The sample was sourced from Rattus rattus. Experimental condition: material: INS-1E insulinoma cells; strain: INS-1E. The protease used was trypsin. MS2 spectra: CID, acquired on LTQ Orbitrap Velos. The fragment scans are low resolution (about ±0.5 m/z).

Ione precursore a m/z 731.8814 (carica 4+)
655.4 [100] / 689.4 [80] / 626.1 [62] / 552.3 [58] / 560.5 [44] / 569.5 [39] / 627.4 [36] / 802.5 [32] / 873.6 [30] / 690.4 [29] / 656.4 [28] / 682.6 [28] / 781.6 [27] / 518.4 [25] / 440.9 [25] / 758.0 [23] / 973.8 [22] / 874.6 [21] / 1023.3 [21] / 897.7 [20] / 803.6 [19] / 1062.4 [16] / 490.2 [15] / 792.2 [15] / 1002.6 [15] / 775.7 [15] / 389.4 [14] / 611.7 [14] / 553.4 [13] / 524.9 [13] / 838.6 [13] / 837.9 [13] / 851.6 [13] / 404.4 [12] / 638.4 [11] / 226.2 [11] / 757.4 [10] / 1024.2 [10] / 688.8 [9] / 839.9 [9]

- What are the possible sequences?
  * [iTRAQ8plex]-VNHPQVSALLGEEDEEALHYLTR | 0.99

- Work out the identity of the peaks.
  389.4 y3, 404.4 b1, 440.9 b5²⁺, 518.4 b2, 552.3 y4, 553.4 y4 isotope, 569.5 b8²⁺, 626.1 b9²⁺, 627.4 a3, 638.4 b3-NH3, 655.4 b3, 656.4 b3 isotope, 682.6 b10²⁺ or y18³⁺, 688.8 y11²⁺, 689.4 y5, 690.4 y5 isotope, 775.7 b12²⁺, 781.6 y13²⁺, 802.5 y6, 803.6 y6 isotope, 837.9 y14²⁺, 839.9 b13²⁺, 873.6 y7, 874.6 y7 isotope, 897.7 b14²⁺, 973.8 y17²⁺, 1002.6 y8, 1023.3 y18²⁺, 1062.4 b17²⁺

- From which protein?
  Protein SET (Set, Q63945, Rattus norvegicus), residues 99 to 121 (shared; other genes: 4).

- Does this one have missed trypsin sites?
  Zero.

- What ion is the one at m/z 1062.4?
  What appears at m/z 1062.4 is b17²⁺, namely the first 17 residues (VNHPQVSALLGEEDEEA), charge 2+.

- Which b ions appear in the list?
  b1, b2, b3, b5, b8, b9, b12, b13, b14 and b17.